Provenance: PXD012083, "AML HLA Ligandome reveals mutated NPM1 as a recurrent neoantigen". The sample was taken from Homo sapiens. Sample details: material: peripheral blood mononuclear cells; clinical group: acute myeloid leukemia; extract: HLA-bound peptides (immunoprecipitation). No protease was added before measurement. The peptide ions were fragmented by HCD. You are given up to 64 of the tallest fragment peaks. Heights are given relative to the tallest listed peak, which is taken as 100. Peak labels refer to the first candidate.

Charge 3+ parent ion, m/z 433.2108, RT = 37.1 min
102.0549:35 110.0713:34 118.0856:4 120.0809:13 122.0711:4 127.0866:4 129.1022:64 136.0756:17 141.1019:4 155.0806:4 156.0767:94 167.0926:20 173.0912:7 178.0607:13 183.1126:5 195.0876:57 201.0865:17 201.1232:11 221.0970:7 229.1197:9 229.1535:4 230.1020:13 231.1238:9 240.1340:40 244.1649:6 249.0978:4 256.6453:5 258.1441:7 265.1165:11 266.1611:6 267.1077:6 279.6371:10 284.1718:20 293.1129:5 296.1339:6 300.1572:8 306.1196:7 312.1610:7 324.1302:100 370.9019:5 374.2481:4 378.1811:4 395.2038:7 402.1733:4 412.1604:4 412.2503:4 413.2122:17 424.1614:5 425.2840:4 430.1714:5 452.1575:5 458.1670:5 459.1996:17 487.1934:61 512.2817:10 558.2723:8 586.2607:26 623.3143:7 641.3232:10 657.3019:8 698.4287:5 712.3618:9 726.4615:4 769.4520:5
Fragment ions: Imm-E = 102.0549; Imm-H = 110.0713; Imm-Y = 136.0756; y1 = 156.0767; a2 = 167.0926; AE-CO internal = 173.0912; b2 = 195.0876; AE internal = 201.0865; EV-CO internal = 201.1232; EV internal = 229.1197; EK-H2O internal = 240.1340; HE-H2O internal = 249.0978; y4(2+) = 256.6453; EK internal = 258.1441; EY-CO internal = 265.1165; y2-H2O = 266.1611; HE internal = 267.1077; y2 = 284.1718; EY internal = 293.1129; a3 = 296.1339; VAE internal = 300.1572; b3-H2O = 306.1196; y5-H2O(2+) = 312.1610; b3 = 324.1302; y3-H2O = 395.2038; HEY-H2O internal = 412.1604; y3 = 413.2122; HEY internal = 430.1714; a4 = 459.1996; b4 = 487.1934; y4 = 512.2817; b5 = 586.2607; y5-H2O = 623.3143; y5 = 641.3232; b6 = 657.3019; y6 = 712.3618
Top hit: GHEYVAEVEKH
Match probability: 99%
Modifications: none; Calculated mass: 1296.6099 Da; Mass error: +0.5 ppm; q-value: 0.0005; Protein match: Hematopoietic lineage cell-specific protein (HCLS1, P14317); Residues: 100-110; Taxon: Homo sapiens; Neutral mass: 1296.611 Da